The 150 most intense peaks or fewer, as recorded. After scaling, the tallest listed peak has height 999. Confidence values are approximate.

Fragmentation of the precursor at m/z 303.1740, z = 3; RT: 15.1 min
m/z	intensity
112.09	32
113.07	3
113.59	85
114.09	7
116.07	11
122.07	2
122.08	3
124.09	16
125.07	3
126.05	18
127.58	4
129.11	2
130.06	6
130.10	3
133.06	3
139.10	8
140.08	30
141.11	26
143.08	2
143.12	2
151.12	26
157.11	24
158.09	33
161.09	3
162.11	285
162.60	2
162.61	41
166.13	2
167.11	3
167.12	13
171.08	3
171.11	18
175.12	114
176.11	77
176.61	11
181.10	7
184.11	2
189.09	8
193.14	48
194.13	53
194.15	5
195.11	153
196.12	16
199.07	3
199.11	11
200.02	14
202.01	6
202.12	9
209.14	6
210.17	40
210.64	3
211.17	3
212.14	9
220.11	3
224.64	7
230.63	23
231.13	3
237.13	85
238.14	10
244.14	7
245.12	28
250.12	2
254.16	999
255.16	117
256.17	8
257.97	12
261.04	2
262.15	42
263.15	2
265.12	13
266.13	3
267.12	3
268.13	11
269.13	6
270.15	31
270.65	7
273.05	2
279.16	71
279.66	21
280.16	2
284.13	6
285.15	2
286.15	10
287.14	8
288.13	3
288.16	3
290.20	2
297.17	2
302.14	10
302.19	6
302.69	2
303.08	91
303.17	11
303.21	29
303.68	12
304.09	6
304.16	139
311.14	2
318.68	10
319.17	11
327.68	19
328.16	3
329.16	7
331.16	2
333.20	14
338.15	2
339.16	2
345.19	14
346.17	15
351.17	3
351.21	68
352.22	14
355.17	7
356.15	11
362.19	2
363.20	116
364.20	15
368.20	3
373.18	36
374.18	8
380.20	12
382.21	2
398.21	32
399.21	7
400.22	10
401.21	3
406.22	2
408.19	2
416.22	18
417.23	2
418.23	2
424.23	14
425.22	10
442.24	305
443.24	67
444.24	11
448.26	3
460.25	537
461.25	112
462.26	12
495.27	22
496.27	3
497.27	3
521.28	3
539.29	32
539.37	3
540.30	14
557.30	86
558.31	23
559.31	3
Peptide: RPPPPTSR, 99%
Modifications: none; Chemical formula: C39H66N14O11; Calculated monoisotopic mass: 906.5035 Da; Error: -3.7 ppm; Protein match: Carnosine N-methyltransferase (CARNMT1, Q8N4J0); Position in protein: 6-13; Taxon: Homo sapiens
Ions assigned:
y1: 175.12
y2: 262.15
y3: 363.20
y4: 460.25
y4++: 230.63
y5: 557.30
y5++: 279.16
y6++: 327.68
b2: 254.16
b2++: 127.58
b3: 351.21
b3++: 176.11
b4: 448.26
b4++: 224.64
y1-H2O: 157.11
y1-NH3: 158.09
y2-H2O: 244.14
y2-NH3: 245.12
y3-H2O: 345.19
y3-NH3: 346.17
y4-H2O: 442.24
y5-H2O: 539.29
y5-H2O++: 270.15
y6-H2O++: 318.68
b2-NH3: 237.13
b3-H2O: 333.20
b3-H2O++: 167.11
a1: 129.11
int(TS-CO): 161.09
int(PP-CO): 167.12
int(TS-H2O): 171.08
int(PT-CO): 171.11
int(PT-H2O): 181.10
int(TS): 189.09
int(PP): 195.11
int(PT): 199.11
immonium R-NH3: 112.09
b3++ M+1: 176.61
int(PP) M+1: 196.12
y4++ M+1: 231.13
b2-NH3 M+1: 238.14
b2 M+1: 255.16
b2 M+2: 256.17
y2 M+1: 263.15
y5-H2O++ M+1: 270.65
y5++ M+1: 279.66
y5++ M+2: 280.16
b3 M+1: 352.22
y3 M+1: 364.20
y4 M+1: 461.25
y4 M+2: 462.26
y5-H2O M+1: 540.30
y5 M+1: 558.31
y5 M+2: 559.31

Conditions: Organism: Homo sapiens. Proteins were digested with trypsin. Fragmentation: HCD.